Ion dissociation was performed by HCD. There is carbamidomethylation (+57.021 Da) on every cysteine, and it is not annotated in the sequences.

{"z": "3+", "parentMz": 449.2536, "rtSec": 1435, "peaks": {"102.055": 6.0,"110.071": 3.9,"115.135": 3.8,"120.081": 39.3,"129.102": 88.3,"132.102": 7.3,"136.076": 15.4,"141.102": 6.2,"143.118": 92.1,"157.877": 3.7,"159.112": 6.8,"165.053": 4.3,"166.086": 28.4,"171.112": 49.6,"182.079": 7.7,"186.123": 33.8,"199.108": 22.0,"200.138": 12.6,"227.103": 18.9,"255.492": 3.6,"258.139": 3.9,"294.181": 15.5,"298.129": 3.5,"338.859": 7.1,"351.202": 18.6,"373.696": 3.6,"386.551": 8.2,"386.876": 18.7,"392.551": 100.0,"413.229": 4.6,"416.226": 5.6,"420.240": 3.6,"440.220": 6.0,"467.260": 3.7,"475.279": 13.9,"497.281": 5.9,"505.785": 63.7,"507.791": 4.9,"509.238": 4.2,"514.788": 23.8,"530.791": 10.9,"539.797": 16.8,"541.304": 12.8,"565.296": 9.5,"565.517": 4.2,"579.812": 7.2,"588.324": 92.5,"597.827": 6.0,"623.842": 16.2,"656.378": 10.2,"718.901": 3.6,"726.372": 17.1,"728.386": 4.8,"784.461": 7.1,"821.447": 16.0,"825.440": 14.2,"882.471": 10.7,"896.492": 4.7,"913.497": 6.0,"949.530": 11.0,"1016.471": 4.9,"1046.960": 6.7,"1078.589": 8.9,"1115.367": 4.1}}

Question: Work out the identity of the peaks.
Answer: [(166.086, "y1"), (294.181, "y2"), (351.202, "y3"), (565.296, "y5"), (821.447, "y7"), (475.279, "y8²⁺"), (1078.589, "y9"), (539.797, "y9²⁺"), (588.324, "y10²⁺"), (392.551, "y10³⁺"), (623.842, "y11²⁺"), (171.112, "b2"), (530.791, "y9-H2O²⁺"), (579.812, "y10-NH3²⁺"), (143.118, "a2"), (186.123, "internal-GK"), (199.108, "internal-PE-CO"), (227.103, "internal-PE"), (726.372, "internal-PEKKQD"), (102.055, "E immonium"), (120.081, "F immonium")]

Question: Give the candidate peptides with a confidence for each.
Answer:
1) VAPEKKQDVGKF (prob. 99%)